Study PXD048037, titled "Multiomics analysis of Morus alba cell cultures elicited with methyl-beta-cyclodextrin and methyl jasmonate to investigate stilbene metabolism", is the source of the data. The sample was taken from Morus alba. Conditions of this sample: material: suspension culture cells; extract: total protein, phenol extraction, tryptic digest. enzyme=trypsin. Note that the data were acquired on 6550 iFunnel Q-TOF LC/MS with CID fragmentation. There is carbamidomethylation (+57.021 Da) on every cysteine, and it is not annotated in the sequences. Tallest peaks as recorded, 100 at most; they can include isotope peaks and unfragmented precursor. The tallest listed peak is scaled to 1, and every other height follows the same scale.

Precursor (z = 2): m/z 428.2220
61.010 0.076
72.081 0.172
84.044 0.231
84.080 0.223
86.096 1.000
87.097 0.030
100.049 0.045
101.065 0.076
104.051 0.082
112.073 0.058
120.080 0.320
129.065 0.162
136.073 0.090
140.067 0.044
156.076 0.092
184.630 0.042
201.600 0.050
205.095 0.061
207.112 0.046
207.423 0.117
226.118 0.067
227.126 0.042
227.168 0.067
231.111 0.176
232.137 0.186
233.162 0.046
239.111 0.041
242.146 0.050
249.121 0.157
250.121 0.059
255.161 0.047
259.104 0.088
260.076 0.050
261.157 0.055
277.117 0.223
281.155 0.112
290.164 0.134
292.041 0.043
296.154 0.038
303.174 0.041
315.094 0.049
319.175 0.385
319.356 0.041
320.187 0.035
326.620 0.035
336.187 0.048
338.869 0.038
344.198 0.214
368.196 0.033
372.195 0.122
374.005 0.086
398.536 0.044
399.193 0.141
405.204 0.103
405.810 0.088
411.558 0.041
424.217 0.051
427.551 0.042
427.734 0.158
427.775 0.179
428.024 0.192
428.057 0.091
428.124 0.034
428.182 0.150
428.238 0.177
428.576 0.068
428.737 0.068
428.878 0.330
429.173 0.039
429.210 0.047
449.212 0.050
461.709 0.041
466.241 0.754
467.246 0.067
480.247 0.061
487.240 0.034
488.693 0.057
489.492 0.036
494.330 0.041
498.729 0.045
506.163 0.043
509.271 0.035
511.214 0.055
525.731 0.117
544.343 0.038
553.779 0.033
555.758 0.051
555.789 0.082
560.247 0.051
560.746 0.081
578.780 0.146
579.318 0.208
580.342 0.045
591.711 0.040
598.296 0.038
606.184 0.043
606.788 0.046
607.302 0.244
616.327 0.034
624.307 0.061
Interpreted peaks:
232.137	y2
319.175	y3
466.241	y4
579.318	y5
290.164	y5++
277.117	b2
624.307	b5
449.212	y4-NH3
281.155	y5-H2O++
259.104	b2-H2O
372.195	b3-H2O
249.121	a2
84.044	immonium E-H2O
86.096	immonium L/I
120.080	immonium F
467.246	y4 isotope
Peptide call: EFIFSGR
Chance of being right: 80%
Neutral mass: 854.429 Da